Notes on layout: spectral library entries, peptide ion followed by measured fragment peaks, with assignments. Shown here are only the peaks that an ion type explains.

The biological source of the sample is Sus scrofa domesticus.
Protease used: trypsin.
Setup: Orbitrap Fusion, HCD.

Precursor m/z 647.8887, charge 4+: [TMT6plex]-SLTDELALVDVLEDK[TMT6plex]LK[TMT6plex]
775.402,"100"(b5) 423.812,"64"(y3^2) 959.522,"61"(b7) 709.436,"42"(y8^2) 888.485,"32"(b6) 481.325,"32"(y4^2) 545.846,"32"(y5^2) 602.388,"29"(y6^2)
230.170,"29"(intact tag) 376.275,"28"(y1) 758.970,"23"(y9^2) 651.922,"23"(y7^2) 489.359,"14"(y2) 747.408,"9"(a5) 1072.606,"9"(b8) 531.333,"9"(b3)
328.186,"8"(internal LVD) 102.055,"8"(imm. E) 185.165,"7"(internal LV-28) 815.509,"7"(y10^2) 430.286,"6"(b2) 157.133,"6"(internal LA-28) 187.107,"6"(internal VD-28) 961.642,"6"(y4)
215.102,"6"(internal VD) 245.076,"6"(internal DE) 846.615,"5"(y3) 851.533,"5"(y11^2 13C) 185.128,"5"(internal LA) 860.490,"4"(a6) 931.527,"3"(a7) 213.159,"3"(internal LV)
1090.687,"3"(y5) 851.026,"3"(y11^2)
Certainty: firm

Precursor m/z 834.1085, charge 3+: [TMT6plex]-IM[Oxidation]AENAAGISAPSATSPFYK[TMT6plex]
230.170,"100"(intact tag) 120.081,"72"(imm. F) 376.276,"52"(y1) 783.460,"26"(y4) 1003.507,"21"(b8) 539.339,"12"(y2) 1226.660,"11"(y9) 136.076,"10"(imm. Y)
875.450,"9"(b6) 870.492,"9"(y5) 804.415,"8"(b5) 343.254,"7"(b1) 946.484,"7"(b7) 939.508,"7"(b8-64)
Certainty: firm

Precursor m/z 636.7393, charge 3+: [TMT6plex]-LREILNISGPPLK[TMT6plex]
376.275,"100"(y1) 230.170,"93"(intact tag) 586.411,"77"(y3) 484.808,"43"(b6^2) 968.605,"28"(b6) 683.464,"25"(y4) 489.359,"24"(y2) 293.710,"22"(y3^2)
827.516,"22"(y6) 342.236,"21"(y4^2) 740.484,"21"(y5) 1225.742,"14"(b9) 613.376,"14"(b9^2) 584.865,"14"(b8^2) 951.579,"11"(b6-17) 724.453,"10"(b4-17)
575.860,"10"(b8-18^2) 343.254,"9"(b1) 541.349,"9"(b7^2) 604.374,"9"(b9-18^2) 940.605,"9"(y7) 1197.746,"9"(a9)
Certainty: good

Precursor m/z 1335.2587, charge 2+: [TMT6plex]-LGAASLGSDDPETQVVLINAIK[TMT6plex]
230.170,"100"(intact tag) 376.276,"81"(y1) 1116.575,"69"(b10) 674.441,"42"(y4) 629.382,"35"(b5) 542.350,"35"(b4) 471.313,"32"(b3) 489.360,"31"(y2)
900.608,"31"(y6) 1001.547,"28"(b9) 343.254,"20"(b1) 560.397,"18"(y3) 315.259,"17"(a1) 787.524,"16"(y5) 400.276,"16"(b2) 999.676,"14"(y7)
799.486,"14"(b7) 514.357,"10"(a4) 555.277,"10"(internal PETQV) 227.102,"10"(internal PE) 443.317,"8"(a3) 1553.948,"8"(y12) 601.386,"7"(a5) 456.209,"7"(internal PETQ)
1326.747,"7"(precursor-17^2) 310.140,"6"(internal PET-18) 375.116,"5"(internal GSDD) 724.456,"5"(b6-18) 328.151,"5"(internal PET)
Certainty: firm